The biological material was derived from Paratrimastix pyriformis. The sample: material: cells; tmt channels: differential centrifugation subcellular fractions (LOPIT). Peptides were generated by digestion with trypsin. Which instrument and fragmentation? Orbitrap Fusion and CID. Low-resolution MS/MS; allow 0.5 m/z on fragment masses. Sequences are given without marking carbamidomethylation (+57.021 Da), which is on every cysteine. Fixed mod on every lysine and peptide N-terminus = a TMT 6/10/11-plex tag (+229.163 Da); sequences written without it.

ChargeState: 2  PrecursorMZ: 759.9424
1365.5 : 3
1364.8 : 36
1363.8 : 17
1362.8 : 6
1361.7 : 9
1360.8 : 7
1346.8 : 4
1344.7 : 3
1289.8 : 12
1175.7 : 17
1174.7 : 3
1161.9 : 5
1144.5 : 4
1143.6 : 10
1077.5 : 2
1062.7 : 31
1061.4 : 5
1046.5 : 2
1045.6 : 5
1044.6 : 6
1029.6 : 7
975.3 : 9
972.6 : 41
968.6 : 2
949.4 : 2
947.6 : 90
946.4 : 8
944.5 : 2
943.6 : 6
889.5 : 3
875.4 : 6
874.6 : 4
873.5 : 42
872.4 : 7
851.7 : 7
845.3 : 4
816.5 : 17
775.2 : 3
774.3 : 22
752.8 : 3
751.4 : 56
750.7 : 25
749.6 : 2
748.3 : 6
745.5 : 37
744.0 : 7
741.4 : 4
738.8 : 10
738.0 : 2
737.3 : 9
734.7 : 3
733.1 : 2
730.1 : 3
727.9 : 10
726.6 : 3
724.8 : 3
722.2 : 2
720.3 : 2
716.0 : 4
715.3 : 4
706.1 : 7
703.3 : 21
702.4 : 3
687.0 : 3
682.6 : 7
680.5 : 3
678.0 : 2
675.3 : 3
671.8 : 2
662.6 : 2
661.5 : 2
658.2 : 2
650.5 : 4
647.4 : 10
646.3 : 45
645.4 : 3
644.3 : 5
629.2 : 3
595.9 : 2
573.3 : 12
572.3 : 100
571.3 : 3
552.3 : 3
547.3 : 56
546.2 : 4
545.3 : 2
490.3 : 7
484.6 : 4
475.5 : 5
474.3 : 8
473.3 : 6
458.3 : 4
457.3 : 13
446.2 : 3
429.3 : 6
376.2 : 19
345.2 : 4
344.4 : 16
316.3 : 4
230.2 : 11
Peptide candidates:
1) DEVADITAVK (0.99)
Modified residues: only the fixed ones | Chemical formula: C61[13C]8H117N13[15N]2O22 | Monoisotopic mass: 1517.8707 Da | Error: -0.3 ppm | Share of listed intensity explained: 15% | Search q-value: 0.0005 | Observed mass: 1517.870 Da | Residues the ladder does not order: D5-I6
Assignments: 376.2: y1+; 446.2: a2+; 457.3: y2-H2O+; 474.3: b2+; 545.3: a3+; 546.2: y3+; 644.3: b4+; 741.4: b5-H2O+; 751.4: precursor-H2O++; 872.4: b6+; 875.4: y6+; 946.4: y7+; 1044.6: b8+; 1143.6: b9+; 1144.5: b9+ M+1; 1174.7: y9+